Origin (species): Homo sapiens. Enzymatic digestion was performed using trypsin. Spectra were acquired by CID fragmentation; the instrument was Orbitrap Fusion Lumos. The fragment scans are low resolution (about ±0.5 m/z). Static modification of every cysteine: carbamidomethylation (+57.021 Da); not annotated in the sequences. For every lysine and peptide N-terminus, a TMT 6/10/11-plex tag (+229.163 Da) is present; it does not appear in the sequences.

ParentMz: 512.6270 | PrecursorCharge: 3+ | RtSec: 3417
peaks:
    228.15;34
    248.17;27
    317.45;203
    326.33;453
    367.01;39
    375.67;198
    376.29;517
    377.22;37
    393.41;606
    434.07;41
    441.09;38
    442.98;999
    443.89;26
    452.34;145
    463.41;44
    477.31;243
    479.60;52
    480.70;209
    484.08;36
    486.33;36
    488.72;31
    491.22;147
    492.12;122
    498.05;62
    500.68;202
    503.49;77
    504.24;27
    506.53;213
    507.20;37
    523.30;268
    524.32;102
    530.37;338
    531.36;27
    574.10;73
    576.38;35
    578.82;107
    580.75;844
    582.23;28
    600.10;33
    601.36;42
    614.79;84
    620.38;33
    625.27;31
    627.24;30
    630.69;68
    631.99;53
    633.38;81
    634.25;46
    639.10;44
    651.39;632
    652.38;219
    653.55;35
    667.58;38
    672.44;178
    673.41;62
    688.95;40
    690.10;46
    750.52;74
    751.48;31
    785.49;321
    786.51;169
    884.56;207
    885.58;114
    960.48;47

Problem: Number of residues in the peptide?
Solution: It contains 11 residues.

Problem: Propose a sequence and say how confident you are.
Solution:
* SDAESLAGVTK: confident

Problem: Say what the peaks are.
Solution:
317.45  y4 2+ or b1
376.29  y1
377.22  y1 isotope
452.34  b7 2+
477.31  y2
480.70  b8 2+
530.37  b9 2+
576.38  y3
580.75  b10 2+
633.38  y4
960.48  b8

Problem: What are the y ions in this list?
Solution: y1, y2, y3 and y4.

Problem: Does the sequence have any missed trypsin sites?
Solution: No, none.

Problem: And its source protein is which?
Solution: Tyrosine-protein phosphatase non-receptor type 13 (PTPN13, Q12923), residues 1010 to 1020.

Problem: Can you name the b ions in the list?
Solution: b7, b8, b9 and b10.